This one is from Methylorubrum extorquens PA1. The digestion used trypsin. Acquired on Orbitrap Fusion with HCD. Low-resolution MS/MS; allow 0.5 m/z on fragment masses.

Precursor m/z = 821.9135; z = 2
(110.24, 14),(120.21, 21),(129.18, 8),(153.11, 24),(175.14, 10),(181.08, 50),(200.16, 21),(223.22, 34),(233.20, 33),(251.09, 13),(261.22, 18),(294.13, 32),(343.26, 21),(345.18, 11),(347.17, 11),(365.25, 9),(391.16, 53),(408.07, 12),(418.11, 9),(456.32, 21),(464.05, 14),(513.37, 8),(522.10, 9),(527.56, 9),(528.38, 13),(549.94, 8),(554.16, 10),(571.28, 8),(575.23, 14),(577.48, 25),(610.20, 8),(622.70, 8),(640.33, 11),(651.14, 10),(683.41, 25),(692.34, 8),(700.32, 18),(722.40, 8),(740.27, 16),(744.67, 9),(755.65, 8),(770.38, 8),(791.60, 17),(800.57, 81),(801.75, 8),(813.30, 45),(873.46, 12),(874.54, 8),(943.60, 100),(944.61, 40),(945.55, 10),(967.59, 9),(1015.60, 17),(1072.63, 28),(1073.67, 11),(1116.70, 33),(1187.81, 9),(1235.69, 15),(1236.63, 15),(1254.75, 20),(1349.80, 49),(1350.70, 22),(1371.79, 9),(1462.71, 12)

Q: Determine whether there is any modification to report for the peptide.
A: Yes: carbamylation on the N-terminus.

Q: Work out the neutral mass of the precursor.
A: 1641.812 Da, obtained as 2 × (m/z − 1.00728).

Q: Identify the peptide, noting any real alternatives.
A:
* [+43.0058]-HINYEPSTLAEGLR, probability 85%
* another sequence or form, probability 15%

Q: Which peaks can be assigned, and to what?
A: 943.60 (y(9)), 391.16 (b(3)-NH3), 181.08 (b(1)), 1349.80 (y(12)), 813.30 (precursor-H2O++), 944.61 (y(9) M+1), 294.13 (b(2)), 1072.63 (y(10)), 683.41 (b(5)-NH3), 153.11 (a(1)), 1350.70 (y(12) M+1), 456.32 (y(4)-H2O), 700.32 (b(5)), 1235.69 (y(11)), 110.24 (imm H), 1462.71 (y(13)), 345.18 (y(3)), 1073.67 (y(10) M+1), 640.33 (y(6)-H2O), 175.14 (y(1)), 549.94 (b(9)++), 571.28 (b(4))

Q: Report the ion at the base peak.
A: The ion at m/z 943.60 is y(9), corresponding to the last 9 residues (PSTLAEGLR), charge 1+.